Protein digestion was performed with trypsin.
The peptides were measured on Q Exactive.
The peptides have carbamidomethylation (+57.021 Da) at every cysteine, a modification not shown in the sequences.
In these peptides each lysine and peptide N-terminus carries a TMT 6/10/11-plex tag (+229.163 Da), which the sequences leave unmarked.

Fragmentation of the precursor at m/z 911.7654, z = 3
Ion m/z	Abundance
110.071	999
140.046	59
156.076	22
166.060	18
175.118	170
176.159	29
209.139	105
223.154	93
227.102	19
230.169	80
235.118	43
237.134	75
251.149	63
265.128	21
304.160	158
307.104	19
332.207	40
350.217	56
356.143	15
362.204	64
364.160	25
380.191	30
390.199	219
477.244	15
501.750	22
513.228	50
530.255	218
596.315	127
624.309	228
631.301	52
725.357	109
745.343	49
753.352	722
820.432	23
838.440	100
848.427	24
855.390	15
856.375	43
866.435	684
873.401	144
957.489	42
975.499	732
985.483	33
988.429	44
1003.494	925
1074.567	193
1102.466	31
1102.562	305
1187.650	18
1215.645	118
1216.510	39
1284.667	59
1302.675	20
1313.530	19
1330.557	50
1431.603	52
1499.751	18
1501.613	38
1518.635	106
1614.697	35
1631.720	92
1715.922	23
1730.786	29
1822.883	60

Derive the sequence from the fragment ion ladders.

Precursor record: m/z 911.7654 | charge 3+ | neutral mass 2732.274 Da.

Beginning at water plus a proton (19.018), read the y ions from the C-terminus:
y1 175.118: +156.100 = R
y2 304.160: +129.042 = E
y4 530.255: +226.095 = a gap that could be E + P
y5 631.301: +101.046 = T
y6 745.343: +114.042 = N
y7 873.401: +128.058 = Q
y8 988.429: +115.028 = D
y9 1102.466: +114.037 = N
y10 1216.510: +114.044 = N
y11 1330.557: +114.047 = N
y12 1431.603: +101.046 = T
y13 1518.635: +87.032 = S
y14 1631.720: +113.085 = L/I
y15 1730.786: +99.066 = V
Beyond the last y ion, up to the whole peptide (MH+): 1002.50 = a gap that this step does not resolve

b ions read from the N-terminal end; the starting point is a proton (1.007):
b1 390.199: +389.192 = C(+57.02) with the terminal +229.16
b3 624.309: +234.110 = a gap that could be A + Y, or F + S, or H + P
b4 753.352: +129.043 = E
b5 866.435: +113.083 = L/I
b6 1003.494: +137.059 = H
b7 1102.562: +99.068 = V
b8 1215.645: +113.083 = L/I
b9 1302.675: +87.030 = S

The steps fix C[gap 234.110]ELHVLSTNNNDQNT[gap 226.095]ER, where a mass stands for residues that they leave open. Each L may be isoleucine.

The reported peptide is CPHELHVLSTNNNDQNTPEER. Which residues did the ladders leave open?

The gap of 234.110 is PH, calculated 234.112.
The gap of 226.095 is PE, calculated 226.095.
Calculated mass 2732.278 Da; observed 2732.274 Da.

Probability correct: 99%
Fragment matches:
y1 175.118
y2 304.160
y4 530.255
y5 631.301
y6 745.343
y7 873.401
y8 988.429
y9 1102.466
y10 1216.510
y11 1330.557
y12 1431.603
y13 1518.635
y14 1631.720
y15 1730.786
b1 390.199
b3 624.309
b4 753.352
b5 866.435
b6 1003.494
b7 1102.562
b8 1215.645
b9 1302.675
y4-NH3 513.228
y7-H2O 855.390
y7-NH3 856.375
y11-NH3 1313.530
y13-NH3 1501.613
y14-NH3 1614.697
b5-H2O 848.427
b6-H2O 985.483
b9-H2O 1284.667
b11-H2O 1499.751
a1 362.204
a3 596.315
a4 725.357
a5 838.440
a6 975.499
a7 1074.567
a8 1187.650
internal-HV-CO 209.139
internal-LH-CO 223.154
internal-PE 227.102
internal-PH 235.118
internal-HV 237.134
internal-LH 251.149
internal-LHV 350.217
internal-PEE 356.143
internal-PHE 364.160
internal-HEL 380.191
internal-PHEL 477.244
immonium H 110.071
cleaved tag 230.169